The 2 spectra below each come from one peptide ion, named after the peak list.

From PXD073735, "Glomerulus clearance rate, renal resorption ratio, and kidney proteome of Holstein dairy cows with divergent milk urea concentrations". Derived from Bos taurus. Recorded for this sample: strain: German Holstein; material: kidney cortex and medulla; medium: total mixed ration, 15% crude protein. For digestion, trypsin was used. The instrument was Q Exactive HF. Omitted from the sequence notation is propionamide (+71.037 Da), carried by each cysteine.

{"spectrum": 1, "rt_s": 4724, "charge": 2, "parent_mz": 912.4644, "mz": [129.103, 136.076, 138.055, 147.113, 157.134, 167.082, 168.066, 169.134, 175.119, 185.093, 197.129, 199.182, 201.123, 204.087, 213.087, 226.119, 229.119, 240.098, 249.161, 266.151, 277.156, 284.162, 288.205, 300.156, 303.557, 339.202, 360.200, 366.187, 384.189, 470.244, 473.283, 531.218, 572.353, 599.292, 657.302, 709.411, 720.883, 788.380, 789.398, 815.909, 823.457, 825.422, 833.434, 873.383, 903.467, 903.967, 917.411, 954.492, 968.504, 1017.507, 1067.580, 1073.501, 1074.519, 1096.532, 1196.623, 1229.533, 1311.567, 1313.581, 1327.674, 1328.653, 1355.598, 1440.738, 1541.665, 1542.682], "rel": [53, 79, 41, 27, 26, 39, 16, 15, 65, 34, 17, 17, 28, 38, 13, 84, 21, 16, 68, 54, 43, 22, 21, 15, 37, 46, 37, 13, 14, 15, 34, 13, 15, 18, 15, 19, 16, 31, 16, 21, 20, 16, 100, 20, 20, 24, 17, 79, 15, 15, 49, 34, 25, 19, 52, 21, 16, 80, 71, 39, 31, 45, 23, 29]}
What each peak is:
175.119  y1
339.202  internal PQL
360.200  y3
384.189  b4
470.244  internal PQLM
473.283  y4
572.353  y5
709.411  y6
720.883  y12++
823.457  y7
825.422  b15++
833.434  y14++
903.467  precursor-H2O++
903.967  precursor-NH3++
954.492  y8
1067.580  y9
1196.623  y10
1327.674  y11
1440.738  y12
Proposed sequence: ASPQLMEIMNHVLGQR
Confidence: almost certain
Not ruled out: none found
Modified residues: none
Intensity explained: 36%
Bonds covered: 12 of 15
Measured neutral mass: 1822.914 Da

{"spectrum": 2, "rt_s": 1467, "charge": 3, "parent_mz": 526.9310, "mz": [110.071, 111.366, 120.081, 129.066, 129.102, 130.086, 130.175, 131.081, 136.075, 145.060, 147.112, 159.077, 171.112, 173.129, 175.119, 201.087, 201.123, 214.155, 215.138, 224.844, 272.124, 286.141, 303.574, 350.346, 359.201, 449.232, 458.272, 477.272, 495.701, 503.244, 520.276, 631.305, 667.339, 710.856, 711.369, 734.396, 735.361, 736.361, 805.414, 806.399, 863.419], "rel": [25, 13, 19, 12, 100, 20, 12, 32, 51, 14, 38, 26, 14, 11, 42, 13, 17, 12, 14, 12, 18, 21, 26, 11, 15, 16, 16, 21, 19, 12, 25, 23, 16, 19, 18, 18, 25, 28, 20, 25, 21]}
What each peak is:
129.102  y1-H2O
130.086  y1-NH3
147.112  y1
171.112  b2
272.124  internal GDV
286.141  b3
503.244  y5-NH3
520.276  y5
631.305  y6-NH3
735.361  y7
736.361  y7 13C
806.399  y8
863.419  y9
Proposed sequence: IGDVVGSSGASQQTSGK at M+1
Confidence: highly likely
Not ruled out: GTSANNTKAFEVSPR [less likely]
Modified residues: none
Intensity explained: 41%
Bonds covered: 7 of 16
Measured neutral mass: 1577.771 Da (M+1 peak)